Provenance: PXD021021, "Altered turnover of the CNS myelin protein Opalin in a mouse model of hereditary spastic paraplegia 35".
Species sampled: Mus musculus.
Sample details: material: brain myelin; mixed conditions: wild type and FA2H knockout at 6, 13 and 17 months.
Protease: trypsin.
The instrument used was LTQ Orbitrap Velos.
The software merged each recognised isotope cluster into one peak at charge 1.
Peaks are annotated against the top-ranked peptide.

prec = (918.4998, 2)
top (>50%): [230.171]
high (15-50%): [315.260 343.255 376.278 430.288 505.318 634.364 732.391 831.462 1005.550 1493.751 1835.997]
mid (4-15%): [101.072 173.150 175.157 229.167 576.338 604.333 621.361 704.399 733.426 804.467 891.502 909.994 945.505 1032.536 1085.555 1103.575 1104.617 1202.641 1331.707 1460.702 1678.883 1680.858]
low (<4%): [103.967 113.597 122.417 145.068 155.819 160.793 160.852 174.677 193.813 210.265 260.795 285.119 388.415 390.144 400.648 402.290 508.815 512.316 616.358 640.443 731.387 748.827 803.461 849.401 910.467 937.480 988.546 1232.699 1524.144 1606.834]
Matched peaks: 376.278 is y1 +K[TMT6plex] | 505.318 is y2 +E | 634.364 is y3 +E | 733.426 is y4 +V | 804.467 is y5 +A | 891.502 is y6 +S | 1005.550 is y7 +N | 1104.617 is y8 +V | 1493.751 is y11 +SC[Propionamide]Q | 343.255 is b1 +[TMT6plex]-I | 430.288 is b2 +S | 604.333 is b3 +C[Propionamide] | 732.391 is b4 +Q | 831.462 is b5 +V | 945.505 is b6 +N | 1032.536 is b7 +S | 1103.575 is b8 +A | 1202.641 is b9 +V | 616.358 is y3-H2O | 1085.555 is b8-H2O | 315.260 is a1 | 402.290 is a2 | 576.338 is a3 | 704.399 is a4 | 803.461 is a5 | 909.994 is prec-NH3++ | 1835.997 is prec | 390.144 is internal SC[Propionamide]Q | 101.072 is immonium Q | 230.171 is cleaved tag
Putative peptide: [TMT6plex]-ISC[Propionamide]QVNSAVEEK[TMT6plex]
Confidence: 99%
Formula: C72[13C]8H136N18[15N]2O26S
Calculated mass: 1834.9864 Da
Explained intensity: 81%
Protein's organism: Mus musculus
Observed mass: 1834.985 Da
Order not shown by the fragments: none